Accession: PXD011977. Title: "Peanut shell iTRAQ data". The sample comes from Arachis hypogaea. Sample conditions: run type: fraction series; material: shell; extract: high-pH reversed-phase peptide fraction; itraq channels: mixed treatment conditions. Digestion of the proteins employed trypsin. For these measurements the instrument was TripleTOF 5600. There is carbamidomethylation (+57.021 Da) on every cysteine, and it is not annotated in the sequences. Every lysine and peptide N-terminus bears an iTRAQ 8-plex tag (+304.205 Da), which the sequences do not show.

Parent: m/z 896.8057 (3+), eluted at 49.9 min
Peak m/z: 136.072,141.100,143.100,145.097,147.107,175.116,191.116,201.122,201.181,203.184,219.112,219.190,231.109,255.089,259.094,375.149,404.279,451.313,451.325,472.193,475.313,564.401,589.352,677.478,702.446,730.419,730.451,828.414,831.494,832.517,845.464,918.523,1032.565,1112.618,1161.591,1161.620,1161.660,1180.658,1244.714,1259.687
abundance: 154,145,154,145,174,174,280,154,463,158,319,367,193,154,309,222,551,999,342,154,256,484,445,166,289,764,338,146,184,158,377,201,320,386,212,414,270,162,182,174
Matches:
* VANIESGGEFTVSSAEEIIK - 0.99
PTMs: only the fixed ones | Monoisotopic mass: 2687.4479 Da | Share of listed intensity explained: 39% | Backbone bonds with an ion: 12 of 19 | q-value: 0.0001 | Order not fixed by the main ion series: F10-V12, S13-E17
What each peak is:
y1 451.313
b1 404.279
y2 564.401
b3 589.352
b8 1032.565
b4 702.446
b2 475.313
internal-SSAE 375.149
b9 1161.591
b6 918.523
b5 831.494
y3 677.478
y8 1180.658